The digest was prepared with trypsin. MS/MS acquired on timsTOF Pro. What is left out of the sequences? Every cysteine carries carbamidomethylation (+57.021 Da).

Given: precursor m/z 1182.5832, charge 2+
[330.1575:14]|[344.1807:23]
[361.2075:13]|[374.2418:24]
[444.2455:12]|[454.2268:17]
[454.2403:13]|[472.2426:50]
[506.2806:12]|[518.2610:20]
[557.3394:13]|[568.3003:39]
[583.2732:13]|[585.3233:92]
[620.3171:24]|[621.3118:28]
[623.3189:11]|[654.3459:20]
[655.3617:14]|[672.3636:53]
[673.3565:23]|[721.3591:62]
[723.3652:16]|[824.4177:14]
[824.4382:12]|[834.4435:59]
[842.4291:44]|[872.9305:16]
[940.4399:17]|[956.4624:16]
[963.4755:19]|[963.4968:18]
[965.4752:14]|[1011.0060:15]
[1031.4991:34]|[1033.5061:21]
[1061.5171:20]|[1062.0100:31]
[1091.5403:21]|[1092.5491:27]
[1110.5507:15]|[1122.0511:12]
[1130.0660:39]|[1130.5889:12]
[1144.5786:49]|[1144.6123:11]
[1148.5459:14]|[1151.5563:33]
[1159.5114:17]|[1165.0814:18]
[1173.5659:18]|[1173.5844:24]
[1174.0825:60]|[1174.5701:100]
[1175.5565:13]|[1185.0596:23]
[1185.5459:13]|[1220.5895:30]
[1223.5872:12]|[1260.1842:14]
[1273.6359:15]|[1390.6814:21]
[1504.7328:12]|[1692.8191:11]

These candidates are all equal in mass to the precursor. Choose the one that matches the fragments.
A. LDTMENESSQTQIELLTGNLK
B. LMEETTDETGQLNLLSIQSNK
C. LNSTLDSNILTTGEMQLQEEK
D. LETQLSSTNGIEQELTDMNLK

LETQLSSTNGIEQELTDMNLK, option D. Totals of matched b and y ions: 1 for A, 0 for B, 0 for C and 19 for D.

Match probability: 99%
Fragment annotation: b3 at 344.1807, y3 at 374.2418, a4 at 444.2455, b4-H2O at 454.2268, b4 at 472.2426, b5-NH3 at 568.3003, b5 at 585.3233, y5 at 620.3171, b6-H2O at 654.3459, b6 at 672.3636, y6 at 721.3591, y7 at 834.4435, b8-H2O at 842.4291, b9-H2O at 956.4624, y8 at 963.4755, y18++ at 1011.0060, b10 at 1031.4991, y19++ at 1061.5171, y19++ 13C at 1062.0100, y9 at 1091.5403, y9 13C at 1092.5491, b11 at 1144.5786, precursor-H2O++ at 1173.5844, precursor-NH3++ at 1174.0825, y10 at 1220.5895, b12 at 1273.6359, y12 at 1390.6814, y13 at 1504.7328, y15 at 1692.8191